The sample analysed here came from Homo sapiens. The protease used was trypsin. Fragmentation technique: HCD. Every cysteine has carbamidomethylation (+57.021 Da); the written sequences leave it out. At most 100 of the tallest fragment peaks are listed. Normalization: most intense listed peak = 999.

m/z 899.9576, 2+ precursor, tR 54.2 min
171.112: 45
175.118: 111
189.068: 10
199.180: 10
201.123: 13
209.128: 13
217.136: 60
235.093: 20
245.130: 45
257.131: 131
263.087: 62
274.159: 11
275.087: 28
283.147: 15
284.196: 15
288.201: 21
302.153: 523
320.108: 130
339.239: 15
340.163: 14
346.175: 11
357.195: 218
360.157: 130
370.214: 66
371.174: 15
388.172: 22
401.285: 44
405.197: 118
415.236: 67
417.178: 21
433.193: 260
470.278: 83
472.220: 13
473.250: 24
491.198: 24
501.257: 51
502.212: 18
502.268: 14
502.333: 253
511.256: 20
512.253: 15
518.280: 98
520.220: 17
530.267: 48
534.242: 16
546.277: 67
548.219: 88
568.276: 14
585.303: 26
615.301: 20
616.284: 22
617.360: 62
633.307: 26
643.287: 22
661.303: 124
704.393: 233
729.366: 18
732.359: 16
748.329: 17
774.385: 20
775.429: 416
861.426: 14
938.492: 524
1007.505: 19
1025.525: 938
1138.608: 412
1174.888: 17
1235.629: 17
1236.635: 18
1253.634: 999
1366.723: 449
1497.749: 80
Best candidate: LGMMIDLSYASDTLIR
Estimated probability: 99%
PTMs: none; Calculated mass: 1797.9005 Da; Precursor error: +0.1 ppm; Intensity explained: 84%; Bonds covered: 14 of 15; Protein: Dipeptidase 3 (DPEP3, Q9H4B8); Location: 261-276; Measured neutral mass: 1797.901 Da; Order not fixed by the main ion series: L1-G2
Peaks accounted for: [(171.11, "b2"), (175.12, "y1"), (189.07, "internal GM"), (201.12, "internal LS"), (217.14, "internal MI-CO"), (235.09, "internal MM-CO"), (245.13, "internal MI"), (263.09, "internal MM"), (274.16, "a3"), (288.20, "y2"), (302.15, "b3"), (320.11, "internal GMM"), (360.16, "internal MID"), (401.29, "y3"), (405.20, "a4"), (433.19, "b4"), (491.20, "internal MMID"), (502.33, "y4"), (518.28, "a5"), (546.28, "b5"), (617.36, "y5"), (633.31, "a6"), (643.29, "b6-H2O"), (661.30, "b6"), (704.39, "y6"), (774.39, "b7"), (775.43, "y7"), (861.43, "b8"), (938.49, "y8"), (1007.51, "y9-H2O"), (1025.53, "y9"), (1138.61, "y10"), (1235.63, "y11-H2O"), (1236.64, "y11-H2O+i"), (1253.63, "y11"), (1366.72, "y12"), (1497.75, "y13")]